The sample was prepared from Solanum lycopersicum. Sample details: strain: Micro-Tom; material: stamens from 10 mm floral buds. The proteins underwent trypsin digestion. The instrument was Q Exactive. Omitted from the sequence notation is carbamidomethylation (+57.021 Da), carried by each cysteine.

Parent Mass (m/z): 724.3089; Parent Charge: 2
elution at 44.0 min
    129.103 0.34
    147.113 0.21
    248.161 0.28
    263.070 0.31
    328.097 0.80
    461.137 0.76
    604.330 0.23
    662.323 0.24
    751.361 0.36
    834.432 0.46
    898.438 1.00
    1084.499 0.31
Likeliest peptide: ESM(+15.99)DAFM(+15.99)ENITK
Posterior probability: 99%
Close rivals: n/a
Molecular formula: C59H94N14O24S2 | Monoisotopic mass: 1446.6007 Da | Explained intensity: 80% | Cleavages seen: 6 of 11 | Measured neutral mass: 1446.603 Da | Residues the ladder does not order: E1-M3, D4-A5, E8-I10
Peak annotations:
    129.103 0.34 [y1-H2O]
    147.113 0.21 [y1]
    248.161 0.28 [y2]
    263.070 0.31 [internal-M(+15.99)D]
    328.097 0.80 [n/a]
    461.137 0.76 [b4-H2O]
    604.330 0.23 [y5]
    662.323 0.24 [n/a]
    751.361 0.36 [y6]
    834.432 0.46 [y7-CH4SO]
    898.438 1.00 [y7]
    1084.499 0.31 [y9]